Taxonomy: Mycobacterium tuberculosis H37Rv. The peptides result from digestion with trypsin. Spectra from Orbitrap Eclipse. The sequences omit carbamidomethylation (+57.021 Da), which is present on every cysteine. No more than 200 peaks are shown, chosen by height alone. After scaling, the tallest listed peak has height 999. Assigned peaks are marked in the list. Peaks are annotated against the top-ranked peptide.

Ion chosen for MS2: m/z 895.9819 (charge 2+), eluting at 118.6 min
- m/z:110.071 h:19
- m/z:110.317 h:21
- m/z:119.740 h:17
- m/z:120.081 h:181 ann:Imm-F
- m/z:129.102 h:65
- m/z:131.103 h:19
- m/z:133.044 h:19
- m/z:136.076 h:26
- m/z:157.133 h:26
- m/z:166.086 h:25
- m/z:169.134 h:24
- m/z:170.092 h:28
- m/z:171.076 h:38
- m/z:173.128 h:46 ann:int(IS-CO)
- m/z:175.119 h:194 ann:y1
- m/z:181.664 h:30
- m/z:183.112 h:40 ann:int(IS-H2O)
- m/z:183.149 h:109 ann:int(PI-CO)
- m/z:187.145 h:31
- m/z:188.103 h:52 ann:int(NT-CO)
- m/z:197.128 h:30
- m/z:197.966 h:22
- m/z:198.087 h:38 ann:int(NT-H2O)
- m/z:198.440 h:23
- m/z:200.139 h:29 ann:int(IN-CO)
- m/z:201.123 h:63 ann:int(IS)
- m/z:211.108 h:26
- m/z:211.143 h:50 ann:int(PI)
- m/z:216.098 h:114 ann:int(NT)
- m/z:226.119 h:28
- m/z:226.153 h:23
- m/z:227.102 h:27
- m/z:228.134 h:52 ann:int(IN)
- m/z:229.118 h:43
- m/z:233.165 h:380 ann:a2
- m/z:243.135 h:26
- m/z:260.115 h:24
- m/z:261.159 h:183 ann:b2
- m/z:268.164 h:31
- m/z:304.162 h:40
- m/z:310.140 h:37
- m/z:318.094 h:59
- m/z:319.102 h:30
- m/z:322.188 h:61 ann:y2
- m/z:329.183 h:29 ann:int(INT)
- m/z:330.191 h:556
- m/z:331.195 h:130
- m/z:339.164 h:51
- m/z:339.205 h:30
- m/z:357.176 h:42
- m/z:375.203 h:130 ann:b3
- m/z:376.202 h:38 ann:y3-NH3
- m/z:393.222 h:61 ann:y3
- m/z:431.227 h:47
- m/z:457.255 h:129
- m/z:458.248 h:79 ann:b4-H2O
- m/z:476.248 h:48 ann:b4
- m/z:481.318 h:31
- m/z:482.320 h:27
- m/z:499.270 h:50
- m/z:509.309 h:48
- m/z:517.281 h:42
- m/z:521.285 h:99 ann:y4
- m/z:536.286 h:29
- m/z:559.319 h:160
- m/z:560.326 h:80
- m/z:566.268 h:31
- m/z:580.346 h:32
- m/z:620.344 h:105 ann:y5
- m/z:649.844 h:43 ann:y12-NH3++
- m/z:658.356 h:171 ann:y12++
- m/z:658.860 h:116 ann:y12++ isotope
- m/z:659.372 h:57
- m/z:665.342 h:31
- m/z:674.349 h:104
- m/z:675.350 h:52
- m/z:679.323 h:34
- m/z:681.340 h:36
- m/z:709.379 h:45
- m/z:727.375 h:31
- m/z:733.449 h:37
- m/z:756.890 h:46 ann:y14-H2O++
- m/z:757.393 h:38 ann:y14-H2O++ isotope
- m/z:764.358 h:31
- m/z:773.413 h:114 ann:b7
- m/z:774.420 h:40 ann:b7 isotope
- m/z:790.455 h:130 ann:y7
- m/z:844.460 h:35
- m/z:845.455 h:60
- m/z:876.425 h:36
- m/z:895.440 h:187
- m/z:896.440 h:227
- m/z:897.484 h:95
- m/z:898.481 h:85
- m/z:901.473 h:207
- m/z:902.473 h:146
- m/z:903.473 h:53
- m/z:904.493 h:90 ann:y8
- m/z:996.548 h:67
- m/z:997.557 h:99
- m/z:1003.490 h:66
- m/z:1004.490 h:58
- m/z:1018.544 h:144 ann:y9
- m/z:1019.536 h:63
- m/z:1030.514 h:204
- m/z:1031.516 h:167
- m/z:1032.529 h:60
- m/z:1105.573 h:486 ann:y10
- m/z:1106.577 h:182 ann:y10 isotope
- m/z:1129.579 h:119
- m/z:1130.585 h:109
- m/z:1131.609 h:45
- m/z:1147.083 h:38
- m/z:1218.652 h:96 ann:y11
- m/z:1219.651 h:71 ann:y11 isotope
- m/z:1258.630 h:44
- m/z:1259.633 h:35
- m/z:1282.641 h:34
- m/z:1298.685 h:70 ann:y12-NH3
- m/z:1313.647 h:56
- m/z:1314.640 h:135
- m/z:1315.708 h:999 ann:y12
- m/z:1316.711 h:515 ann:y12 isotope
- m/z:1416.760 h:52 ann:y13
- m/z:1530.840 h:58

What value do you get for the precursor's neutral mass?
Result 1789.949 Da; calc: (m/z − 1.00728) × 2.

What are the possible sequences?
FINTPISNNGLVQAFR (0.99)